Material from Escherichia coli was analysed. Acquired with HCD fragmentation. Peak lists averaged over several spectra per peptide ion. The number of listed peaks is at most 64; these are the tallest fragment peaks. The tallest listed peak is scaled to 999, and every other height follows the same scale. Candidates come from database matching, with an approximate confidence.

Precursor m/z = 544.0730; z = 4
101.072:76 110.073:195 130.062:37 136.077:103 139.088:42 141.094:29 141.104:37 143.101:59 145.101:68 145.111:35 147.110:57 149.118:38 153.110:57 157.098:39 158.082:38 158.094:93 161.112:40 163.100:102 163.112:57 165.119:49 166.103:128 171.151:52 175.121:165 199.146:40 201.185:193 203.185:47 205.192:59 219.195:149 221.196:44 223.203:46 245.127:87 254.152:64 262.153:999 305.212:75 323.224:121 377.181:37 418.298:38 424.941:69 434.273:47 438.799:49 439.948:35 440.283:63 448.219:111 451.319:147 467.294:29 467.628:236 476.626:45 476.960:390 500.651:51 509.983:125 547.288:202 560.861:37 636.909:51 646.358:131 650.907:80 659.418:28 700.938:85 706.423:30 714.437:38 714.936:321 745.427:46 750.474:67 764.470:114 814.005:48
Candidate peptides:
#1 (+304.21)-K(+304.21)RPFYQVVVADSR, firm, 99%
Molecular formula: C85[13C]14H161N27[15N]2O25
Share of listed intensity explained: 55%
Protein: Small ribosomal subunit protein bS16 (rpsP, P0A7T3)
Residues: 13-25
Stretches of unproven order: K1-Y5
Labelled peaks:
- 175.12: y1
- 262.15: y2
- 377.18: y3
- 448.22: y4
- 547.29: y5
- 646.36: y6
- 745.43: y7
- 650.91: b5^2+
- 434.27: b5^3+
- 714.94: b6^2+
- 476.96: b6^3+
- 764.47: b7^2+
- 509.98: b7^3+
- 814.01: b8^2+
- 158.09: y1-NH3
- 245.13: y2-NH3
- 438.80: b2-NH3^2+
- 560.86: b4-NH3^2+
- 706.42: b6-NH3^2+
- 171.15: int(VV-CO)
- 199.15: int(VV)
- 101.07: Q immonium
- 136.08: Y immonium
- 305.21: whole tag